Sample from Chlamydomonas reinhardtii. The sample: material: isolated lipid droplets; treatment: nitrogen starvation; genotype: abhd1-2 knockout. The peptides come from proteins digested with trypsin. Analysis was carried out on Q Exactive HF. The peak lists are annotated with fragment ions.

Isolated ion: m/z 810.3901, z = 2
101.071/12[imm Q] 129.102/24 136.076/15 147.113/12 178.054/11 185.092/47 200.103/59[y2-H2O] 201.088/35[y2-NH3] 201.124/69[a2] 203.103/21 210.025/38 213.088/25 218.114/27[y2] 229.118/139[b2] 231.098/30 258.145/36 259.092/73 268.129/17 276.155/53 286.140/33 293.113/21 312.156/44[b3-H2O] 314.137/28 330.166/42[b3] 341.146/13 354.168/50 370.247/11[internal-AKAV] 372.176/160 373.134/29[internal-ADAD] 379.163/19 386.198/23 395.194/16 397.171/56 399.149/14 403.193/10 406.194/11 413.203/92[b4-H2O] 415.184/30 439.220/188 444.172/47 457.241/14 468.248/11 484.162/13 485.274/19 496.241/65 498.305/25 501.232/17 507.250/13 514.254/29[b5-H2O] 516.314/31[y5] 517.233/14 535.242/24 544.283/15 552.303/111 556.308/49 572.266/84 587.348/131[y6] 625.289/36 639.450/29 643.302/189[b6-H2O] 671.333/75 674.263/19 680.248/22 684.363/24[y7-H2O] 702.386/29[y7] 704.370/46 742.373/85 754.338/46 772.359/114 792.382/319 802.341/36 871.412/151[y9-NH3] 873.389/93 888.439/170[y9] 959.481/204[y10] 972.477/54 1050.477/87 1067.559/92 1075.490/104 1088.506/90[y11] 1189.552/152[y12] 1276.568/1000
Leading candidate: VETTTEADADAKAVQA (0.99)
Theoretical neutral mass: 1618.7686 Da
Precursor error: -1.8 ppm
Share of listed intensity explained: 31%
Cleavages seen: 10 of 15
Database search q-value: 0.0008
Protein's organism: Chlamydomonas reinhardtii
Peptide ends: one end was not made by the enzyme
Order not fixed by the main ion series: V1-E2, D8-A9, K12-V14, Q15-A16